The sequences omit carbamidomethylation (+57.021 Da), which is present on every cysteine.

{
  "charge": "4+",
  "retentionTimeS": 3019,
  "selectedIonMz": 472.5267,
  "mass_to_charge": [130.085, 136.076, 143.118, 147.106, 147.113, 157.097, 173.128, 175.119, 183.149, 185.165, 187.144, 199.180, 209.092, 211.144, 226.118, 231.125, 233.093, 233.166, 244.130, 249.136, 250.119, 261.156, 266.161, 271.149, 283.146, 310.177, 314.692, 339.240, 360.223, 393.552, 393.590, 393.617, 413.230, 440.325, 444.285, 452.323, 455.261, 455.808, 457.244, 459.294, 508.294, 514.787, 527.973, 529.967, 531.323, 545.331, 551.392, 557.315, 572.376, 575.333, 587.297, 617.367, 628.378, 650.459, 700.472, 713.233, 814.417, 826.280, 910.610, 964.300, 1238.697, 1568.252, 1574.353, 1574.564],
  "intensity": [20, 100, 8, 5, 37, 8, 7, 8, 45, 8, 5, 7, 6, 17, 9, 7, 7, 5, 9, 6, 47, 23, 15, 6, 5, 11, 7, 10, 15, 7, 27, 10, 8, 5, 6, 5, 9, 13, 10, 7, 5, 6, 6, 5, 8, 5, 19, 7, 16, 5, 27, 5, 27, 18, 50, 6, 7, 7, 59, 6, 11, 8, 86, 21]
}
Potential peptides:
1) KHSSFINYPIKLVVNK	confident, 99%
Modifications: none
Molecular formula: C89H143N23O22
Theoretical neutral mass: 1886.0778 Da
Intensity explained: 53%
Cleavages seen: 10 of 15
Source protein: Putative heat shock protein (A0A3Q0KHG3)
Protein positions: 203-218
Species: Schistosoma mansoni
Residues whose order the peaks leave open: K1-H2, S3-F5, I6-N7, P9-I10
Annotated peaks: 147.113: y1, 261.156: y2, 360.223: y3, 459.294: y4, 572.376: y5, 700.472: y6, 910.610: y8, 455.808: y8²⁺, 266.161: b2, 587.297: b5, 814.417: b7, 130.085: y1-NH3, 244.130: y2-NH3, 249.136: b2-NH3, 183.149: int PI-CO, 211.144: int PI, 339.240: int PIK, 440.325: int KLVV, 452.323: int PIKL, 551.392: int PIKLV, 650.459: int PIKLVV, 136.076: immonium Y

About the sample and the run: The biological material was derived from Schistosoma mansoni. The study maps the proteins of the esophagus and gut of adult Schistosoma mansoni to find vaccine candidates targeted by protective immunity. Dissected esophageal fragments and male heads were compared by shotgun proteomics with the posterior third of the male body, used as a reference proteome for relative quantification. Protein digestion was performed with trypsin.